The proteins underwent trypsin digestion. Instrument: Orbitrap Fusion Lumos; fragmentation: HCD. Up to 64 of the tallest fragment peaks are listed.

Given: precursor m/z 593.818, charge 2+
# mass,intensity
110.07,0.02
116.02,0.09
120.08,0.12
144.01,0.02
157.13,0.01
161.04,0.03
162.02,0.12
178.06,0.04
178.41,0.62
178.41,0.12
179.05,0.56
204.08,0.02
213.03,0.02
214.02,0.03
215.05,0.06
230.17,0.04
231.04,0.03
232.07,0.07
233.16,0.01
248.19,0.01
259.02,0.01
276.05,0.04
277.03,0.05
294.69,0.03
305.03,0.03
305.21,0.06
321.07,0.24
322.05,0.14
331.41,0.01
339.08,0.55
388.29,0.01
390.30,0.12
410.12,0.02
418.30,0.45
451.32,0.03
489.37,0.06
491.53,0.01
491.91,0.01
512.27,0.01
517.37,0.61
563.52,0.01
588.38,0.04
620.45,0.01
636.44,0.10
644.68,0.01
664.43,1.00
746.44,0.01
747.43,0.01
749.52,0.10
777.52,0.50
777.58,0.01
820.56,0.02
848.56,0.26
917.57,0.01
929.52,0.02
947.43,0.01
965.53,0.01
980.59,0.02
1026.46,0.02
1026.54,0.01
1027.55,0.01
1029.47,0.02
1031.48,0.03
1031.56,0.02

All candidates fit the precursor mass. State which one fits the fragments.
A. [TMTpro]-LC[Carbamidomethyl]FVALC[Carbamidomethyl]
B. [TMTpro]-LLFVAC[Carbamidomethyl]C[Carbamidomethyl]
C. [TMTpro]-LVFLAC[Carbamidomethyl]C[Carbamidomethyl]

(C)

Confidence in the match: high
Fragment assignments: 120.08: imm F, 161.04: y1-H2O, 179.05: y1, 204.08: internal-AC[Carbamidomethyl]-CO, 232.07: internal-AC[Carbamidomethyl], 305.21: intact tag, 321.07: y2-H2O, 339.08: y2, 390.30: a1, 410.12: y3, 418.30: b1, 489.37: a2, 517.37: b2, 636.44: a3, 664.43: b3, 749.52: a4, 777.52: b4, 820.56: a5, 848.56: b5